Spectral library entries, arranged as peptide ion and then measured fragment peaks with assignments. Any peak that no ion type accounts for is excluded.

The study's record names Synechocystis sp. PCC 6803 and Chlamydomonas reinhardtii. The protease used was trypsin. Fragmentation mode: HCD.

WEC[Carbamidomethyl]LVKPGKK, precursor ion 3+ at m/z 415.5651
129.102 100 y1-H2O
130.086 15 y1-NH3
147.112 25 y1
159.091 56 Imm-W
215.145 9 y4 2+
275.207 6 y2
332.229 8 y3
411.271 17 y4-H2O
429.281 58 y4
465.285 9 y8 2+
520.797 22 y9-H2O 2+
529.803 9 y9 2+
557.376 19 y5
656.445 20 y6
769.527 10 y7
Certainty: confident